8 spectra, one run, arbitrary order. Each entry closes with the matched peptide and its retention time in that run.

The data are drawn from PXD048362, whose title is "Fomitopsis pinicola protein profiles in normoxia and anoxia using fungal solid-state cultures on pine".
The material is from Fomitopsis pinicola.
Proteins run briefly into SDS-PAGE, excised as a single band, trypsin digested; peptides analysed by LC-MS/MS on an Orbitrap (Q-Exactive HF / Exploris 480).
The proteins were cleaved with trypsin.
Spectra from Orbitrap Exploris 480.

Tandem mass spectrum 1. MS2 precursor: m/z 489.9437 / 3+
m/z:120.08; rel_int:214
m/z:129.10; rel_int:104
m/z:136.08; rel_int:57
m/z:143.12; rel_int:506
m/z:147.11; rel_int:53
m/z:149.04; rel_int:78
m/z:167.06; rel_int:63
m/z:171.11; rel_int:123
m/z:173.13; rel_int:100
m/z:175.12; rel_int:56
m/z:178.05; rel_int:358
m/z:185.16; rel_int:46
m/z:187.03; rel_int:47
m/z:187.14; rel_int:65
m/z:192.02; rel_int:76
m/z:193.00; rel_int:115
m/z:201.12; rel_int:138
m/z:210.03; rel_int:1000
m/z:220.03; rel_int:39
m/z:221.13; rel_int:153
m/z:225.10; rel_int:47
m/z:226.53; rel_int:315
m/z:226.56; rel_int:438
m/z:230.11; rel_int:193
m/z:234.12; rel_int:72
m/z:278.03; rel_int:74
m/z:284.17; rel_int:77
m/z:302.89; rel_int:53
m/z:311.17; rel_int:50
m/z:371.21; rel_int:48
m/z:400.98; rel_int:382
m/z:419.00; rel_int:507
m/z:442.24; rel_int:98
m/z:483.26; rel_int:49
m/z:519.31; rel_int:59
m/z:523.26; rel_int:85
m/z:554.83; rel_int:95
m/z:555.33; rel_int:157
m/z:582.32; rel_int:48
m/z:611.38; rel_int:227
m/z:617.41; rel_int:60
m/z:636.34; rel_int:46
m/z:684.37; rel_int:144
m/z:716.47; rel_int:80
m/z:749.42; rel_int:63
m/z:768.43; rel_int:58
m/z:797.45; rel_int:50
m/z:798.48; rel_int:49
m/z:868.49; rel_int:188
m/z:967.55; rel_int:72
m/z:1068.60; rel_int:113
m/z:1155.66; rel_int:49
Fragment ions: {"y1 +K": 147.11, "y2 +H": 284.17, "y3 +S": 371.21, "y4 +A": 442.24, "y5 +L": 555.33, "y6 +E": 684.37, "y7 +L": 797.45, "y8 +A": 868.49, "y9 +V": 967.55, "y10 +T": 1068.60, "b2 +GL": 171.11, "y1-H2O": 129.10, "b5-H2O": 483.26, "b6-H2O": 582.32, "a2": 143.12}
Proposed peptides:
#1 GLTQTVALELASHK	confident
tR = 55.8 min

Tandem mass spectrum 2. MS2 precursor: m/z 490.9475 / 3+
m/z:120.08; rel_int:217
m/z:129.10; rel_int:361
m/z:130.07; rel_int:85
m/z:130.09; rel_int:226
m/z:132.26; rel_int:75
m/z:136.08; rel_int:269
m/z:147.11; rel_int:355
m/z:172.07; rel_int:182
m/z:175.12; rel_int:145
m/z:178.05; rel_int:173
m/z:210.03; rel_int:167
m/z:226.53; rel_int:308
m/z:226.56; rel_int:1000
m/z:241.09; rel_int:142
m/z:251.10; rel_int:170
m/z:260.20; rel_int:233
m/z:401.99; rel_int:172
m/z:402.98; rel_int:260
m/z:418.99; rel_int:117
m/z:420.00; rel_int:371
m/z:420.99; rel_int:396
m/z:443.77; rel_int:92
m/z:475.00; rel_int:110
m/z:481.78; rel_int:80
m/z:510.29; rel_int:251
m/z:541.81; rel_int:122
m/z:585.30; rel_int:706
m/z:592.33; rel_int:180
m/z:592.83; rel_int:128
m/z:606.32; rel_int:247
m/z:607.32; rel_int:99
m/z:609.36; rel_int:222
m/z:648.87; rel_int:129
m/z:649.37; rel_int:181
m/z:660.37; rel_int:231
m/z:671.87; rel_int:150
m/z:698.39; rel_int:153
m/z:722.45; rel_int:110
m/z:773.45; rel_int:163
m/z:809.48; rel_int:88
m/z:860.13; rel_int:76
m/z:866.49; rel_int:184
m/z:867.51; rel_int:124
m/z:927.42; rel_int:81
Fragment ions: {"y1 +K": 147.11, "y2 +L": 260.20, "y5 +DRE": 660.37, "y6 +L": 773.45, "y7^2 +I": 443.77, "b5": 585.30, "b6 +I": 698.39, "b9^2 +LDR": 541.81, "b10^2 +E": 606.32, "y1-H2O": 129.10, "y1-NH3": 130.09}
Proposed peptides:
#1 IRAEDILDRELK	confident
tR = 49.0 min

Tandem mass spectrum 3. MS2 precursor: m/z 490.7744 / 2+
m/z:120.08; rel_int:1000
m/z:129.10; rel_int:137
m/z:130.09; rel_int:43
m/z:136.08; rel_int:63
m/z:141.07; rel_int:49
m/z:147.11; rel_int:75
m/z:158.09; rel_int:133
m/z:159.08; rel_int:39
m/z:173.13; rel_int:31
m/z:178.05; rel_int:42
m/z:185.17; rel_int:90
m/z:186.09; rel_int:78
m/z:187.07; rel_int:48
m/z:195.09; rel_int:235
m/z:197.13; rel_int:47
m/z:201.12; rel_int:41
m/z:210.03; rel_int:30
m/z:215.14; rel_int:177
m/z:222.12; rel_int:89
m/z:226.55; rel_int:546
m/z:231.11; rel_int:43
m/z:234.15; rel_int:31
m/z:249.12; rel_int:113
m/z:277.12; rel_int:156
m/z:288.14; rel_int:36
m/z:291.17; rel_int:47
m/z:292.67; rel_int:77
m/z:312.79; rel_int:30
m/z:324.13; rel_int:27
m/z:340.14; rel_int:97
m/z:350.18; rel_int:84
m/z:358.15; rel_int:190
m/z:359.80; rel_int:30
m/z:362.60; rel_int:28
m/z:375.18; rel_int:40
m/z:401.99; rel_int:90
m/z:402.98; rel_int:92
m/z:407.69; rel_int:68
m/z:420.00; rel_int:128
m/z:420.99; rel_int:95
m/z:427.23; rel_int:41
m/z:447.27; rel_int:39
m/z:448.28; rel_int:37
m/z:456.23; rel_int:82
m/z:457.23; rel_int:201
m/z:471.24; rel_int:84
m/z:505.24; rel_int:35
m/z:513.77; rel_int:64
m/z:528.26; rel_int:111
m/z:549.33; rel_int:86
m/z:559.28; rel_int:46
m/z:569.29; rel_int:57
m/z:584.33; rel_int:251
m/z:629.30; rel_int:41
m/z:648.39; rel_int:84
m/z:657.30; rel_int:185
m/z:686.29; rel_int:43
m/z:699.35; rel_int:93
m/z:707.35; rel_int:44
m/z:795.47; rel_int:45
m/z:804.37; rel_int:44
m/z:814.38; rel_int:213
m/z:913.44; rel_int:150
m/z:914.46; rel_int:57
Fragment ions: {"y1 +K": 147.11, "y2 +S": 234.15, "y4 +TL": 448.28, "y5 +T": 549.33, "y6 +V": 648.39, "y7 +F": 795.47, "b2 +NA": 186.09, "y1-H2O": 129.10, "y1-NH3": 130.09, "a2": 158.09, "imm(F)": 120.08}
Proposed peptides:
#1 NAFVTTLSK	confident
tR = 37.3 min

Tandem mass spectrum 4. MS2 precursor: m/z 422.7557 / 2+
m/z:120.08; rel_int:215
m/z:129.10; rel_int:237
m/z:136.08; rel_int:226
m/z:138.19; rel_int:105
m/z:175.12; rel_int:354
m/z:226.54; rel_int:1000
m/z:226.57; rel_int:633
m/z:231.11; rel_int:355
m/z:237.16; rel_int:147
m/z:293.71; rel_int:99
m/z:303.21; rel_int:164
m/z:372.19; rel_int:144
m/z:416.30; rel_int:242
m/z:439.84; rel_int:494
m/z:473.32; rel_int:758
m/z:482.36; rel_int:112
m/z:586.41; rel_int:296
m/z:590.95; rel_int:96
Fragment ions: {"y1 +R": 175.12, "y2 +K": 303.21, "y3 +L": 416.30, "y4 +G": 473.32, "y4^2": 237.16, "y5 +L": 586.41, "y5^2": 293.71, "b3 +(pyro)-QFL": 372.19, "a2": 231.11, "imm(F)": 120.08}
Proposed peptides:
#1 (pyro)-QFLGLKR	confident
tR = 53.6 min

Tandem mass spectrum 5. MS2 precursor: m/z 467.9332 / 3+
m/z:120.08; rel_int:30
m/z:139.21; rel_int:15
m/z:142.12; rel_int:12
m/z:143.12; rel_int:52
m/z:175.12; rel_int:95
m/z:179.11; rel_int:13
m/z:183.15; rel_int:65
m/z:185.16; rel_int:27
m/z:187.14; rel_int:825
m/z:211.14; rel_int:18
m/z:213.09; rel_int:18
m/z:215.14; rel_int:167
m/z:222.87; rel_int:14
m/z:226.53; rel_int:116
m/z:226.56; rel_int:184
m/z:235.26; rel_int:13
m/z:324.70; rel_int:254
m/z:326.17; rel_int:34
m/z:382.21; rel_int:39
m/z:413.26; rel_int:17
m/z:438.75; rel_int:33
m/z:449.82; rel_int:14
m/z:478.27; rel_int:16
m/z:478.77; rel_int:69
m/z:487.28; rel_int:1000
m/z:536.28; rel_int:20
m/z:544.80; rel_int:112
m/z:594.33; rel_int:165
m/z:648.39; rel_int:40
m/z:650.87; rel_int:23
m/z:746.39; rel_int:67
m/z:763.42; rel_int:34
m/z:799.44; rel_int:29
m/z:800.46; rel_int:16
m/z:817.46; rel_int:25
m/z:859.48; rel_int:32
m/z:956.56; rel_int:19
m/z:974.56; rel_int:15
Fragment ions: {"y1 +R": 175.12, "y5": 648.39, "y5^2": 324.70, "y6 +D": 763.42, "y6^2": 382.21, "y7^2 +L": 438.75, "y8^2 +P": 487.28, "y9^2 +D": 544.80, "y10^2 +V": 594.33, "y11^2 +L": 650.87, "b2 +TL": 215.14, "y3-NH3": 413.26, "y6-NH3": 746.39, "y7-NH3": 859.48, "y8-H2O^2": 478.27, "y8-NH3^2": 478.77, "y9-NH3^2": 536.28, "a2": 187.14, "internal-PL-CO": 183.15, "internal-PL": 211.14, "internal-DP": 213.09, "internal-DPL": 326.17, "imm(F)": 120.08}
Proposed peptides:
#1 TLVDPLDAFVRR	confident
tR = 76.0 min

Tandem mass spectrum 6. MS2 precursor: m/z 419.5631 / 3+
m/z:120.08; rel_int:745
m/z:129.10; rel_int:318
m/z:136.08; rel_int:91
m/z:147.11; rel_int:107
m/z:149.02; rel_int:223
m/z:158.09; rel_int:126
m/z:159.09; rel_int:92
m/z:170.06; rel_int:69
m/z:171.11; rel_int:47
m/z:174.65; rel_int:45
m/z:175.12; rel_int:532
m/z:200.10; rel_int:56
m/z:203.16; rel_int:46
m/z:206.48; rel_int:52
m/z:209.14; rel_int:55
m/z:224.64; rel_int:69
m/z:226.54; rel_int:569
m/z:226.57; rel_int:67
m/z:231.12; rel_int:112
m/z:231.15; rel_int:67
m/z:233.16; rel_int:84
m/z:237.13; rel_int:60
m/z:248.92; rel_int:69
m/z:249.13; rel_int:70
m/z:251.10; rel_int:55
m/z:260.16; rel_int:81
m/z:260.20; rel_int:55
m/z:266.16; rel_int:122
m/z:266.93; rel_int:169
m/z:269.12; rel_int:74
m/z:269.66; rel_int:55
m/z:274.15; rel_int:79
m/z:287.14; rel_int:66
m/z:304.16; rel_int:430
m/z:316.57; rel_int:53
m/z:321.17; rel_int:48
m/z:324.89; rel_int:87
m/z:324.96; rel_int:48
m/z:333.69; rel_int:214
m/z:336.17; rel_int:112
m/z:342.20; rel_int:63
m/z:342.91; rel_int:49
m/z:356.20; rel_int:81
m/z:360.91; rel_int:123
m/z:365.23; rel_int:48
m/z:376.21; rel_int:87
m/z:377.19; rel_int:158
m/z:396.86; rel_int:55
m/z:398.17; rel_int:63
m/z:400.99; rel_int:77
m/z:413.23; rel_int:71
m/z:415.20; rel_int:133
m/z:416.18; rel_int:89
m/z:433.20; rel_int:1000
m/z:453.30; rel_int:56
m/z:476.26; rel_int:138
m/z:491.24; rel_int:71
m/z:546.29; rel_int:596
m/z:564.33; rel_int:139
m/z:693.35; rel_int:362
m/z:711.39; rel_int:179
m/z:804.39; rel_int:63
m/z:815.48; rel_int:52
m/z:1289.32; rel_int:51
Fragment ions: {"y1 +R": 175.12, "y2 +E": 304.16, "y3 +E": 433.20, "y4 +I": 546.29, "y5 +F": 693.35, "b2 +KH": 266.16, "b3 +V": 365.23, "b5 +AQ": 564.33, "b6 +F": 711.39, "b6^2": 356.20, "y1-NH3": 158.09, "y2-NH3": 287.14, "y3-H2O": 415.20, "y3-NH3": 416.18, "y6-NH3": 804.39, "b2-NH3": 249.13, "b5-NH3^2": 274.15, "internal-VA": 171.11, "internal-AQ": 200.10, "internal-HV-CO": 209.14, "internal-HV": 237.13, "imm(F)": 120.08}
Proposed peptides:
#1 KHVAQFIEER	confident
tR = 17.9 min

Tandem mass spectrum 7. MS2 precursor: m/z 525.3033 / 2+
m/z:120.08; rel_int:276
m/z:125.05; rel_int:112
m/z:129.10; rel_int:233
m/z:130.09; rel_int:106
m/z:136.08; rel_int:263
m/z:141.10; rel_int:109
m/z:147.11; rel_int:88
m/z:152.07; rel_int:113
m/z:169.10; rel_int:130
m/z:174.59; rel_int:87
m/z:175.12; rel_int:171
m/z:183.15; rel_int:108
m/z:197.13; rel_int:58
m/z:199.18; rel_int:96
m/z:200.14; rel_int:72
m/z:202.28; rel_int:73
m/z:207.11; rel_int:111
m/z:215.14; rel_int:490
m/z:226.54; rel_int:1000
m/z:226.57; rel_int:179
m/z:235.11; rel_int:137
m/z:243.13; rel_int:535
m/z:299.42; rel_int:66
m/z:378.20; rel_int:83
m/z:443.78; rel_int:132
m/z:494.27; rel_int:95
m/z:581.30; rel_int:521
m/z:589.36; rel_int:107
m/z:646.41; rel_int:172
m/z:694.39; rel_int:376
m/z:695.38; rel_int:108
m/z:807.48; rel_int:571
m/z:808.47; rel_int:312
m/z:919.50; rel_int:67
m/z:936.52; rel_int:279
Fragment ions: {"y1 +R": 175.12, "y4 +ATF": 494.27, "y5 +S": 581.30, "y6 +L": 694.39, "y7 +L": 807.48, "y8 +E": 936.52, "b2 +IE": 243.13, "y8-NH3": 919.50, "a2": 215.14, "imm(F)": 120.08}
Proposed peptides:
#1 IELLSATFR	confident
tR = 67.3 min

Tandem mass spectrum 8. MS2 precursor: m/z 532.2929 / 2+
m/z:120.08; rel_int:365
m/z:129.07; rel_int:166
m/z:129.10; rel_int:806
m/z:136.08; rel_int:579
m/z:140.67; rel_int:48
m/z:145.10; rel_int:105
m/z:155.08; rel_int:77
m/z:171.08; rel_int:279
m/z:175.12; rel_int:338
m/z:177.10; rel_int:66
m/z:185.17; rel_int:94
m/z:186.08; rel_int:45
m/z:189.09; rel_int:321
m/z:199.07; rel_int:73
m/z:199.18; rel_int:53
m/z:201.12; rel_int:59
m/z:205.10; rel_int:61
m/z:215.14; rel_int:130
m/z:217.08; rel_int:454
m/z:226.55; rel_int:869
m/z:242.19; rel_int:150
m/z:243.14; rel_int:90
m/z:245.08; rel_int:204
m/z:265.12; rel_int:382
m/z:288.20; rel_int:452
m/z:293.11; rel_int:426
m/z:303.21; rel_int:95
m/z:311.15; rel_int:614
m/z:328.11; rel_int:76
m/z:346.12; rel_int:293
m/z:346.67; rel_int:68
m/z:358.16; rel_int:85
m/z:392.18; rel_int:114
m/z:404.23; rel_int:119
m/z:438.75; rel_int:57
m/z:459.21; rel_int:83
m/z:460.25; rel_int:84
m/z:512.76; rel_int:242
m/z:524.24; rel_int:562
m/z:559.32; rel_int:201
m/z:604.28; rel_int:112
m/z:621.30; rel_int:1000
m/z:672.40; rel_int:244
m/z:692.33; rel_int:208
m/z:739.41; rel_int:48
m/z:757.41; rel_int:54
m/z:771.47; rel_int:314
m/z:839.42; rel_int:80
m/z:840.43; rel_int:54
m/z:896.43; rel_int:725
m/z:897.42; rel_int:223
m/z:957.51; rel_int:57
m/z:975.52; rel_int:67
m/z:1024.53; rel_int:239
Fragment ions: {"y1 +R": 175.12, "y2 +I": 288.20, "y4 +GD": 460.25, "y5 +V": 559.32, "y6 +L": 672.40, "y7 +V": 771.47, "b2 +YE": 293.11, "b3 +V": 392.18, "a2": 265.12, "imm(Y)": 136.08}
Proposed peptides:
#1 YEVLVGDIR	confident
Probable second peptide in the scan: TDEILKGFAPGYER (3+, m/z 532.61): b2 217.08, b3 346.12, b4 459.21, y4 524.24, y5 621.30, y6 692.33, b7 757.41, y8 896.43
tR = 55.5 min